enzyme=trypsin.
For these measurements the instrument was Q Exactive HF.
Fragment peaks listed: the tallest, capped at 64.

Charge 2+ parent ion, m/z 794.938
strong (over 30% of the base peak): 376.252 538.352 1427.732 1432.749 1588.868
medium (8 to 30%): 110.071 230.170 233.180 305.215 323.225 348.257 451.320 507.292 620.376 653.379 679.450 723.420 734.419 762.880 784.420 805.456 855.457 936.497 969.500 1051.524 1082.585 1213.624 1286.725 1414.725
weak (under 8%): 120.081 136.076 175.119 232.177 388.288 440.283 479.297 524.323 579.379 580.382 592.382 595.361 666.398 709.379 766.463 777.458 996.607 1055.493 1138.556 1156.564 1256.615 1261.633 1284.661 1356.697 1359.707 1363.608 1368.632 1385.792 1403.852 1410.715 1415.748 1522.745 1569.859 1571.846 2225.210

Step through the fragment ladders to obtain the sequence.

Precursor at m/z 794.938 and 2+, hence neutral mass 1587.861 Da.

Here is the y series, read from the C-terminus and starting from water plus a proton (19.018):
y1 451.320: +432.302 = K(+304.21)
y2 538.352: +87.032 = S
y3 653.379: +115.027 = D
y4 784.420: +131.041 = M
y5 855.457: +71.037 = A
y6 969.500: +114.043 = N
y7 1082.585: +113.085 = L/I
y8 1213.624: +131.039 = M
What is left from the last y ion to MH+: 375.24 = A with the terminal +304.21

b series, read from the N-terminus, beginning at a proton (1.007):
b1 376.252: +375.245 = A with the terminal +304.21
b2 507.292: +131.040 = M
b3 620.376: +113.084 = L/I
b4 734.419: +114.043 = N
b5 805.456: +71.037 = A
b6 936.497: +131.041 = M
b7 1051.524: +115.027 = D
b8 1138.556: +87.032 = S
Last b -> MH+ - H2O (whole peptide): 432.30 = K(+304.21)

Result: (tmtpro)-AMINAMDSK(tmtpro), 1587.861 Da (calculated). The steps do not tell L from I, so the letters chosen there are not shown by the ladders.

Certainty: 99%
What each peak is:
305.215	tag ion
348.257	a1
376.252	b1
451.320	y1
479.297	a2
507.292	b2
538.352	y2
592.382	a3
620.376	b3
653.379	y3
734.419	b4
777.458	a5
784.420	y4
805.456	b5
855.457	y5
936.497	b6
969.500	y6
1051.524	b7
1082.585	y7
1138.556	b8
1213.624	y8
1588.868	prec